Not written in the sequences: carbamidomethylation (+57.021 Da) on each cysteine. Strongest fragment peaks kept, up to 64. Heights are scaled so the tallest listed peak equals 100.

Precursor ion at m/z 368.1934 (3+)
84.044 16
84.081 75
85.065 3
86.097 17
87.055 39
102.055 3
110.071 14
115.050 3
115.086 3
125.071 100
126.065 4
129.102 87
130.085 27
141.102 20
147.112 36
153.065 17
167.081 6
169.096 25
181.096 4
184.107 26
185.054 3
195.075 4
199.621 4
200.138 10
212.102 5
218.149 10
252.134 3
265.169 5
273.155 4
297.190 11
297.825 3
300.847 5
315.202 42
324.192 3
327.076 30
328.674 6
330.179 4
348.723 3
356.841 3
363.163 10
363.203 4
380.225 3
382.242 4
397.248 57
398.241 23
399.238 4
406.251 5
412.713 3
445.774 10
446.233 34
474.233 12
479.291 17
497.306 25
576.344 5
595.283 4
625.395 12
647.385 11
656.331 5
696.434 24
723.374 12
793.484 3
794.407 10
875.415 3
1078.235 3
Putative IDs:
1. NPPAKVT[+79.9663]PAK 0.99
Calculated mass: 1101.5584 Da
Precursor mass error: +0.0 ppm
Bonds covered: 8 of 9
Matched peaks: 147.11 = y1, 218.15 = y2, 315.20 = y3, 595.28 = y5, 723.37 = y6, 794.41 = y7, 446.23 = y8++, 297.83 = y8+++, 330.18 = y9+++, 212.10 = b2, 129.10 = y1-H2O, 130.09 = y1-NH3, 200.14 = y2-H2O, 297.19 = y3-H2O, 398.24 = y4-H3PO4, 199.62 = y4-H3PO4++, 497.31 = y5-H3PO4, 625.40 = y6-H3PO4, 696.43 = y7-H3PO4, 348.72 = y7-H3PO4++, 793.48 = y8-H3PO4, 397.25 = y8-H3PO4++, 445.77 = y9-H3PO4++, 195.08 = b2-NH3, 363.16 = b4-NH3, 87.06 = a1, 184.11 = a2, 141.10 = internal-PA-CO, 169.10 = internal-PA, 84.08 = Imm-K-NH3, 399.24 = y4-H3PO4 13C

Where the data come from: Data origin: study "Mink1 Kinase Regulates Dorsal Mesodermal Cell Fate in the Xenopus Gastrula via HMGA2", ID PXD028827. Sample source (organism): Xenopus tropicalis. The sample: material: whole embryo lysate, soluble fraction; genotype: mink1 crispant; treatment: Cas9 with mink1 sgRNA injection; time: stage 11.5. MS instrument: LTQ Orbitrap Elite.